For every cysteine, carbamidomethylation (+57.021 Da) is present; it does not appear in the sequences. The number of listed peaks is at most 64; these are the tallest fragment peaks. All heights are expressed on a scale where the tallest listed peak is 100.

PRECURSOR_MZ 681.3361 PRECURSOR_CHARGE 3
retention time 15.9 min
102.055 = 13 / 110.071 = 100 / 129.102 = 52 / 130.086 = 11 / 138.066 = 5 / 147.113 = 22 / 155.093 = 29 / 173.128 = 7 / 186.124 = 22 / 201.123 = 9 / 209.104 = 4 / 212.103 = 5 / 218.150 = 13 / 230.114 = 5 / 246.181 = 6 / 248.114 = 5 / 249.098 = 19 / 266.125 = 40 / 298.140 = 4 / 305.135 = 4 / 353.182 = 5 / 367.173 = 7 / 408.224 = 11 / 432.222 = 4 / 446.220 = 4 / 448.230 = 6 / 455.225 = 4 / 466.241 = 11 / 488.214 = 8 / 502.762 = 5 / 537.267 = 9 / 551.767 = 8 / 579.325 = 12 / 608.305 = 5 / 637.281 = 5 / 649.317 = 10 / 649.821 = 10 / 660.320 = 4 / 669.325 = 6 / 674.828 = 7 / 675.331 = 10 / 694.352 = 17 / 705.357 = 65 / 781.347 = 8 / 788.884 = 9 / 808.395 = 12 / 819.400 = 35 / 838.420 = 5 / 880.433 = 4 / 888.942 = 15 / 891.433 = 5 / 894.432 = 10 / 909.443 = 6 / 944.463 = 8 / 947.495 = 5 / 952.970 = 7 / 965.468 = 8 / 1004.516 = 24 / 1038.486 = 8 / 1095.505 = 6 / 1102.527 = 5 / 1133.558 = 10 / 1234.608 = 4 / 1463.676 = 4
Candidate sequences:
* HQTVLDNTEGKNPAEW[+3.9949]AK (strong)
Calculated mass: 2040.9865 Da; Mass error: -0.0 ppm; Share of listed intensity explained: 85%; Backbone bonds with an ion: 17 of 17; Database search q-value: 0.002
Fragment annotation: 110.071 -> Imm-H, 705.357 -> y6, 129.102 -> y1-H2O, 266.125 -> b2, 819.400 -> y7, 1004.516 -> y9, 186.124 -> int GK, 147.113 -> y1, 249.098 -> b2-NH3, 694.352 -> b6, 888.942 -> y16 2+, 218.150 -> y2, 102.055 -> Imm-E, 579.325 -> b5, 808.395 -> b7, 408.224 -> y3, 466.241 -> b4, 130.086 -> y1-NH3, 675.331 -> parent-H2O 3+, 1133.558 -> y10, 788.884 -> y14 2+, 201.123 -> y2-NH3, 537.267 -> y4, 1038.486 -> b9, 488.214 -> int PAEW[+3.9949], 944.463 -> y17-NH3 2+, 367.173 -> b3, 674.828 -> y12 2+, 952.970 -> y17 2+, 669.325 -> b12 2+, 1095.505 -> b10, 448.230 -> b4-H2O, 909.443 -> b8, 248.114 -> b2-H2O, 891.433 -> b8-H2O, 502.762 -> y9 2+, 838.420 -> y15 2+, 947.495 -> y8, 230.114 -> int QT, 608.305 -> y5, 212.103 -> int NP, 353.182 -> y6 2+, 446.220 -> b8-H2O 2+, 1463.676 -> y13, 660.320 -> b12-H2O 2+, 455.225 -> b8 2+, 1234.608 -> y11, 298.140 -> int PAE, 880.433 -> y16-NH3 2+

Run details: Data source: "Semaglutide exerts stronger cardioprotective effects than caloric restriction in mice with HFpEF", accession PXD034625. The sample is from Mus musculus. Conditions of this sample: material: blood plasma. Digestion was done with trypsin. The fragments were produced by HCD.